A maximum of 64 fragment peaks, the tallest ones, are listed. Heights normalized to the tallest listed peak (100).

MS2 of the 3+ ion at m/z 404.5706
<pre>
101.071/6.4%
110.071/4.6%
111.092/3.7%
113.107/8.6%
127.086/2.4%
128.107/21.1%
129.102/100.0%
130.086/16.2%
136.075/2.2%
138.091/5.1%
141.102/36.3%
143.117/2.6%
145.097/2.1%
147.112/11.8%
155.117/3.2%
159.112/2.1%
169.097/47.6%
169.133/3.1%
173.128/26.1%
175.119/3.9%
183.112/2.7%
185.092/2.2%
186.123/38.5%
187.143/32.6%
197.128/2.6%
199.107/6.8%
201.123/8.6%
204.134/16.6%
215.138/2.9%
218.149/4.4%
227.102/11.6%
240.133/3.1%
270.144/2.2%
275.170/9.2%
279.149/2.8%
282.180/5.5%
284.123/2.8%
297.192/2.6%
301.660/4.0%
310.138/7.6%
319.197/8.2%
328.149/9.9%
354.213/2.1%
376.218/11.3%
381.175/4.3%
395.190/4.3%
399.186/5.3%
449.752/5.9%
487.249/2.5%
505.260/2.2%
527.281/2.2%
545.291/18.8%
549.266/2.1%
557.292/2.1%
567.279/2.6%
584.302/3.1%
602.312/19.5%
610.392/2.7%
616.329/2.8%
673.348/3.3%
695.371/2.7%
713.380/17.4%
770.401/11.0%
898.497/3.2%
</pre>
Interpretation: VTIKPAPE(+57.02)TAK - medium, 70%
Matched peaks:
y1-H2O	129.10
a2	173.13
y5	602.31
y1-NH3	130.09
y1	147.11
y7	770.40
b2	201.12
y3	319.20
y8²⁺	449.75
y2	218.15
y5²⁺	301.66
y6	673.35
y8	898.50
y5-H2O	584.30
b6	610.39
b2-H2O	183.11
KPA internal	297.19
y4-H2O	487.25
y4	505.26

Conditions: The sample originates from Rattus norvegicus. Recorded for this sample: method: nanoLC-MS/MS, data-dependent acquisition, label-free. Proteolysis was carried out with trypsin.